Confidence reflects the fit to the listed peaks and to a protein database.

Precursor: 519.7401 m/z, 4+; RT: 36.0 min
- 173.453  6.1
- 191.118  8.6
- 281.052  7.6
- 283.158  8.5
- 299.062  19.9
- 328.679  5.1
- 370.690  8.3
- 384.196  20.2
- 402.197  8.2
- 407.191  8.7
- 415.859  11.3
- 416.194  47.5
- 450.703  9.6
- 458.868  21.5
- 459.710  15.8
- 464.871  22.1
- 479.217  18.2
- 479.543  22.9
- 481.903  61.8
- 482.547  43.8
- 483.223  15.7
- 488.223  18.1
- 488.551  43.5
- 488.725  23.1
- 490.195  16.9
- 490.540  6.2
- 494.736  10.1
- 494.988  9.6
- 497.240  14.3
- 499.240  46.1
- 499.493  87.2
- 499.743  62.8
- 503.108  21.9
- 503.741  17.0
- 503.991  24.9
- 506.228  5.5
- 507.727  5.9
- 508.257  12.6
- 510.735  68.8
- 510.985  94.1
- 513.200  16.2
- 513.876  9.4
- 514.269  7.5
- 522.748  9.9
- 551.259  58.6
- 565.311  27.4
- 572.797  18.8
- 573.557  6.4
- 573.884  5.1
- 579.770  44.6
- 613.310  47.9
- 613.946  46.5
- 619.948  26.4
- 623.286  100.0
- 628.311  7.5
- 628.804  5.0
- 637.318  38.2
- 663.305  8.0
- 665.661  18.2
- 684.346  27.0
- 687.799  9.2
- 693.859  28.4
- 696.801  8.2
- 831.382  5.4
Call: AFTHGVAM[+15.9949]SGGGGVNM[+15.9949]ASHQK [strong, 90%]
PTMs: oxidation on M8 and oxidation on M16; Molecular formula: C85H134N28O29S2; Calculated mass: 2074.9313 Da; Precursor mass error: +0.0 ppm; Bond coverage: 8 of 20; From protein: Gamma-adducin (Add3, Q9QYB5); Observed mass: 2074.931 Da; Order not fixed by the main ion series: A1-F2, T3-V6, G12-V14, N15-K21
Annotation:
- b14++, 623.286
- y11++, 551.259
- b6, 613.310
- b8++, 416.194
- y12++, 579.770
- y15+++, 488.551
- b7, 684.346
- y19+++, 619.948
- precursor-CH4SO++++ isotope, 503.991
- y14+++, 464.871
- b10-H2O++, 479.217
- b10++, 488.223
- precursor-CH4SO++++, 503.741
- b9++, 459.710
- y13+++, 415.859
- y10++, 522.748
- b9-H2O++, 450.703
- y14-H2O++, 687.799
- b8-H2O++, 407.191
- a2, 191.118
- y14++, 696.801
- b11-H2O++, 507.727
- b8, 831.382

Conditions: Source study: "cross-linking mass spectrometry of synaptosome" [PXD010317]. In terms of species, the sample is from Mus musculus. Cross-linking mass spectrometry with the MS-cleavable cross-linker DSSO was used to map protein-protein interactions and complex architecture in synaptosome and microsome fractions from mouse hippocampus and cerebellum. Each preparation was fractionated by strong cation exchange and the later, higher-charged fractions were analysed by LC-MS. Experimental condition: run type: fraction series; strain: C57BL/6; material: hippocampus; extract: synaptosome fraction; treatment: DSSO cross-linking; fraction: SCX fraction 19. The peptides result from digestion with trypsin. The mass spectrometer used was LTQ Orbitrap Elite, with CID as the fragmentation method.